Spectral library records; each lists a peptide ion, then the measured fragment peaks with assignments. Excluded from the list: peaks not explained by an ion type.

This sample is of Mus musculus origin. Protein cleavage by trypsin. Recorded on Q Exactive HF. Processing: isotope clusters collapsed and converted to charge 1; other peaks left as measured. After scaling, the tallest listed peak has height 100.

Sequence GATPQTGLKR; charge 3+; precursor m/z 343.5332
101.072 85 a(2)
129.066 48 b(2)
143.118 11 internal GL-28
171.113 20 internal GL
173.092 11 internal AT
175.119 89 y(1)
181.098 30 internal TP-18
198.124 18 internal PQ-28
199.108 10 internal TP
226.119 57 internal PQ
230.114 17 b(3)
303.215 27 y(2)
391.238 10 y(7)-18^2
416.299 10 y(3)
473.320 43 y(4)
574.368 100 y(5)
685.399 16 y(6)-17
702.427 53 y(6)
799.480 93 y(7)
Confidence: 0.99

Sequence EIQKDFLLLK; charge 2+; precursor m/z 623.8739
101.072 33 imm Q
102.056 14 a(1)
120.081 30 imm F
129.103 100 y(1)-18
130.087 55 y(1)-17
147.113 82 y(1)
215.139 83 a(2)
225.123 10 b(2)-18
243.135 17 b(2)
260.197 50 y(2)
373.282 9 y(3)
376.188 10 internal DFL
486.367 7 y(4)
489.272 6 internal DFLL
596.304 5 b(5)-18
633.433 9 y(5)
748.460 14 y(6)
876.556 21 y(7)
Confidence: 0.99